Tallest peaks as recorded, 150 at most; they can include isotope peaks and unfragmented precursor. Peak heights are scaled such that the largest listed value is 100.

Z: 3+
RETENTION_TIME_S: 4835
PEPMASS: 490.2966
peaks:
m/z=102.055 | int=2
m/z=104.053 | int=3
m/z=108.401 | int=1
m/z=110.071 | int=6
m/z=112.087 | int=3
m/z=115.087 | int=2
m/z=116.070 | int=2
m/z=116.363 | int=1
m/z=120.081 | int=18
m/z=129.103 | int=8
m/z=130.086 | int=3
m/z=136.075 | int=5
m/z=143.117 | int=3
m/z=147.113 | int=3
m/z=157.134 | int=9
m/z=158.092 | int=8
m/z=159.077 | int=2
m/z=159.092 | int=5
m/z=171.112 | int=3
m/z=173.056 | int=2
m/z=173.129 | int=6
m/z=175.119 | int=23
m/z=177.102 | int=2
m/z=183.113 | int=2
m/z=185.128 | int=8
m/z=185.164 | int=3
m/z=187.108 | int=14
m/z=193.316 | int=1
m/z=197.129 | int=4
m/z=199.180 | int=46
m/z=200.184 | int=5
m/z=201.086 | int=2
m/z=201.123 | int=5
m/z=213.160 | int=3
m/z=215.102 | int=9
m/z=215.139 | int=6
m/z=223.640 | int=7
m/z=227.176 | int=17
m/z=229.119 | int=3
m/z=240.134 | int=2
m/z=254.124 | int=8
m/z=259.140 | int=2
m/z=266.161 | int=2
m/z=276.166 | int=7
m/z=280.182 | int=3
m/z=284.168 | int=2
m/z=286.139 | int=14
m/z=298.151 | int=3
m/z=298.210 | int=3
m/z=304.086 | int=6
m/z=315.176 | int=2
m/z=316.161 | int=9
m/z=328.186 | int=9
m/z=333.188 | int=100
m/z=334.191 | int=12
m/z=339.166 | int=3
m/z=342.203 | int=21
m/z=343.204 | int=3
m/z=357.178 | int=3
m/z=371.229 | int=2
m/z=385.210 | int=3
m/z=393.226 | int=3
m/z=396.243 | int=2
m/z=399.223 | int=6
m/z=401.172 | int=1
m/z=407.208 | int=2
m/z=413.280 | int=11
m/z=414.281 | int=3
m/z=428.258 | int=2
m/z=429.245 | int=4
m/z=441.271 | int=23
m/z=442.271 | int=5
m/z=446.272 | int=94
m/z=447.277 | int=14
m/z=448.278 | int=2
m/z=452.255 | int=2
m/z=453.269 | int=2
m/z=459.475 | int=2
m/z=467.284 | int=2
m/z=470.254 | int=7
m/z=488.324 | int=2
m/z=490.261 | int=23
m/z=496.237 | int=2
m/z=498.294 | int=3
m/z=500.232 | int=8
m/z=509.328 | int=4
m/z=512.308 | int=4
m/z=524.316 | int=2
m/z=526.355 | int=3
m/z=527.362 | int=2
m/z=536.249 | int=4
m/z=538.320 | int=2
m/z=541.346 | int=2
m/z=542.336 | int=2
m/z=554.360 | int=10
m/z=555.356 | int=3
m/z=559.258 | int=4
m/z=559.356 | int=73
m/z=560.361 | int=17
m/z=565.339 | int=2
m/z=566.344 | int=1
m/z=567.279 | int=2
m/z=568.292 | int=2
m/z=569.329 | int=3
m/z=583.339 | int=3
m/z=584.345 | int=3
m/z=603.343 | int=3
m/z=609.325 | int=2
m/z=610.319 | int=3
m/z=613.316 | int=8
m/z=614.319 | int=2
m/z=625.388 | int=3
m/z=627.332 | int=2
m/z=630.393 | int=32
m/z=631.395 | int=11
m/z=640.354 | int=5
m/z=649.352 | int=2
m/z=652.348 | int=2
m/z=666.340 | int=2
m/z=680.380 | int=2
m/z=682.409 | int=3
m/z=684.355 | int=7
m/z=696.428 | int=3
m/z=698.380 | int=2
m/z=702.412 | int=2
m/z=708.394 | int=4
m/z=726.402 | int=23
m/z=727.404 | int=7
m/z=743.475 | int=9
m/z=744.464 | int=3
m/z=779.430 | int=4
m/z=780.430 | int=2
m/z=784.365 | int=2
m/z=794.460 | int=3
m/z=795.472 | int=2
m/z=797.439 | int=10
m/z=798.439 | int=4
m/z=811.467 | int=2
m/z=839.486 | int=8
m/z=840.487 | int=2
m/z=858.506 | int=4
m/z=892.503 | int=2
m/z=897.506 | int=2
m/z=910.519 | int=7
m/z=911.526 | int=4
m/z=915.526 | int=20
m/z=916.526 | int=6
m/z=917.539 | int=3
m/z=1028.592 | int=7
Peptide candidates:
1) LLDVIGDLALIGTR | 99%
Modified residues: none
Calculated mass: 1467.8661 Da
Precursor error: +1.3 ppm
Matched intensity: 70%
Backbone bonds with an ion: 12 of 13
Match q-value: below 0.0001
Annotation:
- immonium R-NH3, 112.087
- int. IG-CO, 143.117
- int. LA-CO, 157.134
- y1-NH3, 158.092
- int. GT, 159.077
- int. IG, 171.112
- int. GD, 173.056
- y1, 175.119
- int. LA, 185.128
- int. VI-CO, 185.164
- int. DV-CO, 187.108
- a2, 199.180
- a2+i, 200.184
- int. LD-CO, 201.123
- int. VI, 213.160
- int. DV, 215.102
- y4²⁺, 223.640
- b2, 227.176
- int. LD, 229.119
- y2-NH3, 259.140
- y2, 276.166
- y5²⁺, 280.182
- int. IGD, 286.139
- int. LAL, 298.210
- y3-H2O, 315.176
- y3-NH3, 316.161
- int. LDV, 328.186
- y3, 333.188
- y3+i, 334.191
- b3, 342.203
- b3+i, 343.204
- int. GDLA, 357.178
- int. DVIG, 385.210
- int. IGDL, 399.223
- y4-H2O, 428.258
- y4-NH3, 429.245
- b4, 441.271
- b4+i, 442.271
- y4, 446.272
- y4+i, 447.277
- y4+2i, 448.278
- y5-H2O, 541.346
- b5, 554.360
- y5, 559.356
- y5+i, 560.361
- y6, 630.393
- y6+i, 631.395
- b7-H2O, 708.394
- b7, 726.402
- b7+i, 727.404
- y7, 743.475
- b8, 839.486
- b8+i, 840.487
- y8, 858.506
- b9, 910.519
- b9+i, 911.526
- y9, 915.526
- y9+i, 916.526

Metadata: Sampled organism(s): Maribacter sp. MAR_2009_72. The study asks how particle-associated Maribacter strains degrade laminarin without a canonical polysaccharide utilization locus. Maribacter sp. MAR_2009_72 was grown on limiting casamino acids alone or with added laminarin, glucose or galactose, in triplicate cultures, and whole-cell proteomes were compared. Experimental condition: strain: MAR_2009_72 (DSM 29384); material: cells; medium: HaHa_100V with 0.3 g/L casamino acids; treatment: galactose; dose: 2 g/L; time: harvest at OD600 0.25. Protein cleavage by trypsin. Peptides were fragmented with HCD and the spectra were recorded on Q Exactive HF.